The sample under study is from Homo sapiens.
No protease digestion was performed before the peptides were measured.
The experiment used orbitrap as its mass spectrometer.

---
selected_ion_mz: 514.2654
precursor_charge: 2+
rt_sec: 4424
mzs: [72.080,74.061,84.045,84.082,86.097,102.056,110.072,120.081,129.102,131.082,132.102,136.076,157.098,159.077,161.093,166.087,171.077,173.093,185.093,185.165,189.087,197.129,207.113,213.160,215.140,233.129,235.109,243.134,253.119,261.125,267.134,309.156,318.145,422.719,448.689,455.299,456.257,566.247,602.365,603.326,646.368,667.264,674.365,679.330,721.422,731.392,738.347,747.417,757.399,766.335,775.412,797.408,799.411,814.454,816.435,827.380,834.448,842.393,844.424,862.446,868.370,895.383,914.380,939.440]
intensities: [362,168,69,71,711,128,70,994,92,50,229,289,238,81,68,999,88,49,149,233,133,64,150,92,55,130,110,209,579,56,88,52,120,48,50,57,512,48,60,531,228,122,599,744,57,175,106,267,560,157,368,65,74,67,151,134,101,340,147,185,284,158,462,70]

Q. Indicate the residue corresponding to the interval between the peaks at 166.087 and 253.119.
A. The gap equals 87.032 and corresponds to serine (S), which has a residue mass of 87.032.

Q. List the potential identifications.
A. RALDFATSF (confidence 0.99)

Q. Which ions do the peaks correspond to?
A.
y_1: 166.09
y_2: 253.12
b_4: 456.26
b_5: 603.33
b_6: 674.37
b_7: 775.41
b_8: 862.45
y_2-H2O: 235.11
b_7-H2O: 757.40
b_8-H2O 2+: 422.72
a_6: 646.37
a_7: 747.42
a_8: 834.45
internal-TS-CO: 161.09
internal-TS-H2O: 171.08
internal-AT: 173.09
internal-TS: 189.09
immonium T: 74.06
immonium L/I: 86.10
immonium F: 120.08

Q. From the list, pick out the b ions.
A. b4, b5, b6, b7 and b8.